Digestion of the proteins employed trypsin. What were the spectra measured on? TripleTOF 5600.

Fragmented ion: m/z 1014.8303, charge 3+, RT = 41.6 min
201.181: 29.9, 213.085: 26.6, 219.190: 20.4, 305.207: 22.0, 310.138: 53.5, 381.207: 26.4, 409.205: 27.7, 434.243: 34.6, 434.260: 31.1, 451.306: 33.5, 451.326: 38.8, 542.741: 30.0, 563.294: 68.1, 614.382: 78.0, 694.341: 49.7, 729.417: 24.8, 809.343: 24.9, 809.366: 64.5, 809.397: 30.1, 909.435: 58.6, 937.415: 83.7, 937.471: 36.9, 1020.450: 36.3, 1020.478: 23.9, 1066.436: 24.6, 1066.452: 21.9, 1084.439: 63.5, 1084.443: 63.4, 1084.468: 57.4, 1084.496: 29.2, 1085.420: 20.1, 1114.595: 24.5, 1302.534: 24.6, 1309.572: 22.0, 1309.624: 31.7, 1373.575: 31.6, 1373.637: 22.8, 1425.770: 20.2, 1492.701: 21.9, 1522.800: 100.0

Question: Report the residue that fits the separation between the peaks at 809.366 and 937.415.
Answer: Gap: 128.049 | Match: glutamine (Q) | Residue mass: 128.059

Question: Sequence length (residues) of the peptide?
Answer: 21 residues long.

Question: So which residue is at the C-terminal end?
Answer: Lysine (K).

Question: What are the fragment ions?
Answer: 310.138 = internal PPD | 409.205 = internal PPDV | 434.260 = b1 | 451.326 = y1 | 563.294 = b2 | 614.382 = y2 | 694.341 = b3 | 729.417 = y3 | 809.366 = b4 | 909.435 = a5 | 937.415 = b5 | 1066.452 = b6-18 | 1084.468 = b6 | 1114.595 = y7 | 1373.575 = b9 | 1425.770 = y10 | 1522.800 = y11

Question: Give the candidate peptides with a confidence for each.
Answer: [iTRAQ8plex]-EEMDQM[Oxidation]FAAFPPDVTGNLDYK[iTRAQ8plex] (prob. 0.99)

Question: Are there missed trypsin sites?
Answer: It has none.

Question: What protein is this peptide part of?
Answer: Myosin light chain 2 (A0ABI7XUC6), residues 158 to 178 (other genes whose proteins hold it: 1).

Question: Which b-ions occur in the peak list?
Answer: b1, b2, b3, b4, b5, b6 and b9.

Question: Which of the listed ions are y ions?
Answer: y1, y2, y3, y7, y10 and y11.